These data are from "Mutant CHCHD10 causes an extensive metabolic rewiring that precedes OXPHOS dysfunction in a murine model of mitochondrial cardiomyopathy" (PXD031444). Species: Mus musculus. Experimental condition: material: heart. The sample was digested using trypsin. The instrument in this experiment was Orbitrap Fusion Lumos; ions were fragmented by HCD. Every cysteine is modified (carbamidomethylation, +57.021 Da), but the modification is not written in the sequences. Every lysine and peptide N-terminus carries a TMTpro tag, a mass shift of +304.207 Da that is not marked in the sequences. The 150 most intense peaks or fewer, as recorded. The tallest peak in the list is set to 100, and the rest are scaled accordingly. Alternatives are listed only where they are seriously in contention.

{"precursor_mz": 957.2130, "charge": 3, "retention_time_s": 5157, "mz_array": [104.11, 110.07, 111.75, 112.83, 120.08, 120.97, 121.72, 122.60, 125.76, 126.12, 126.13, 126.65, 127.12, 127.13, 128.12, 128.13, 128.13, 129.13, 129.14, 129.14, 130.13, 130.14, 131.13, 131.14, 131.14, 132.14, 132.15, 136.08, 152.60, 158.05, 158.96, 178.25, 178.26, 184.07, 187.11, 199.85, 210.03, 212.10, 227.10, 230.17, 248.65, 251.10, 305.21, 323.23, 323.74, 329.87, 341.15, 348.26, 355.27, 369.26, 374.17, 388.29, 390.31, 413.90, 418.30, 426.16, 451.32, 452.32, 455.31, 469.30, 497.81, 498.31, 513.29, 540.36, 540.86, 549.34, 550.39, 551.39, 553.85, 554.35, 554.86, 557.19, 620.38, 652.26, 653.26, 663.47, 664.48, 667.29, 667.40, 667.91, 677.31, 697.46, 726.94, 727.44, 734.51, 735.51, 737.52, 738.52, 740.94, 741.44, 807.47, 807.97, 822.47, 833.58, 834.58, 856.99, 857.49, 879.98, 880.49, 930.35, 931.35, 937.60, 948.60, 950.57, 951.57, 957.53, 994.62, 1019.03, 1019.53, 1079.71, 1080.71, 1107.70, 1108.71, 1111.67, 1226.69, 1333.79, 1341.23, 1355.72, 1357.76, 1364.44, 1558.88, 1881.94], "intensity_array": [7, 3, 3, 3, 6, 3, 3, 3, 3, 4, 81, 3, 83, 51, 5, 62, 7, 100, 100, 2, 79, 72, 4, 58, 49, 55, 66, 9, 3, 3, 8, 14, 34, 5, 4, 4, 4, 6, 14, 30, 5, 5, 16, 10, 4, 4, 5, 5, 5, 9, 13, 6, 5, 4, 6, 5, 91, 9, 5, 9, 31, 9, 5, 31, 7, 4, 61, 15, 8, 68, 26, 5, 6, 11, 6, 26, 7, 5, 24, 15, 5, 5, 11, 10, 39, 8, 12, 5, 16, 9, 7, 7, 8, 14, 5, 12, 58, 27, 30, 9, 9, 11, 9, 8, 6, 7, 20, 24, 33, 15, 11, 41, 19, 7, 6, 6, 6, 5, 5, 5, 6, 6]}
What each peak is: 120.08 immonium F, 126.12 reporter, 126.13 reporter, 127.12 reporter, 127.13 reporter, 128.12 reporter, 128.13 reporter, 128.13 reporter, 129.13 reporter, 129.14 reporter, 129.14 reporter, 130.13 reporter, 130.14 reporter, 131.13 reporter, 131.14 reporter, 131.14 reporter, 132.14 reporter, 132.15 reporter, 136.08 immonium Y, 227.10 internal-PE, 305.21 intact tag, 369.26 b1++, 374.17 internal-PEF, 426.16 internal-FYD, 451.32 y1, 452.32 y1 iso1, 469.30 b3++, 497.81 b4++, 498.31 b4++ iso1, 550.39 y2, 551.39 y2 iso1, 554.35 b5++, 554.86 b5++ iso1, 557.19 internal-YDYD, 652.26 internal-PEFYD, 653.26 internal-PEFYD iso1, 663.47 y3, 664.48 y3 iso1, 667.40 b7++, 667.91 b7++ iso1, 734.51 y4, 735.51 y4 iso1, 737.52 b1, 738.52 b1 iso1, 740.94 b8++, 741.44 b8++ iso1, 822.47 b9++, 833.58 y5, 834.58 y5 iso1, 879.98 b10++, 880.49 b10++ iso1, 937.60 b3, 948.60 y6, 994.62 b4, 1019.03 b12++, 1019.53 b12++ iso1, 1079.71 a5, 1080.71 a5 iso1, 1107.70 b5, 1108.71 b5 iso1, 1111.67 y7, 1226.69 y8, 1333.79 b7
Peptide call: KAEGIPEFYDYDVALVK (near certain)
Precursor mass error: +2.7 ppm; Share of listed intensity explained: 79%; Bonds covered: 14 of 16; Neutral mass: 2868.617 Da